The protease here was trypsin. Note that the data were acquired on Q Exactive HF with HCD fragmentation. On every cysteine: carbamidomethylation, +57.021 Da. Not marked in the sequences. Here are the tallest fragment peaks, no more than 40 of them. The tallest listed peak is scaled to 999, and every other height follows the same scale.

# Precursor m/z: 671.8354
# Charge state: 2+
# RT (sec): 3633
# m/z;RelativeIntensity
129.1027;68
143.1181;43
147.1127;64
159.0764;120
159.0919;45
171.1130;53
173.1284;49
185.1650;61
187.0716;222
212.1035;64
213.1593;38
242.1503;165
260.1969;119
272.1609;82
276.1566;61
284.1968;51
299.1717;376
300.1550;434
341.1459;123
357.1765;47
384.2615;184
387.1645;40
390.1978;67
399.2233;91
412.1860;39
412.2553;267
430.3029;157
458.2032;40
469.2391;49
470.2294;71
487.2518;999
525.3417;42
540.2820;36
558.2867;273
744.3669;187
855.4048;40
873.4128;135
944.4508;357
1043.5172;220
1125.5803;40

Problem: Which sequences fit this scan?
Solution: DAIVAEWAPNEK - near certain

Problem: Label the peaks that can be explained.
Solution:
mz,ion
487.2518,y4
300.1550,b3
944.4508,y8
558.2867,y5
187.0716,b2
1043.5172,y9
744.3669,y6
873.4128,y7
341.1459,int. PNE
159.0764,a2
399.2233,b4
272.1609,a3
470.2294,y4-NH3
129.1027,y1-H2O
390.1978,y3
147.1127,y1
212.1035,int. PN
185.1650,int. IV-CO
276.1566,y2
171.1130,int. VA
284.1968,int. AIV
469.2391,y4-H2O
159.0919,imm(W)
143.1181,int. VA-CO
458.2032,int. AEWA
387.1645,int. AEW
855.4048,y7-H2O
412.1860,int. APNE
213.1593,int. IV
540.2820,y5-H2O

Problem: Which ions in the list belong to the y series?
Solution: y1, y2, y3, y4, y5, y6, y7, y8 and y9.

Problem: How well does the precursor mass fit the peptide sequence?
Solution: That is an error of -0.2 ppm, since the calculated m/z is 671.8355.

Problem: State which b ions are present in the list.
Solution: b2, b3 and b4.

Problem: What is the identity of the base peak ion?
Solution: Assignment for m/z 487.2518: y4, i.e. the last 4 residues (PNEK), charge 1+.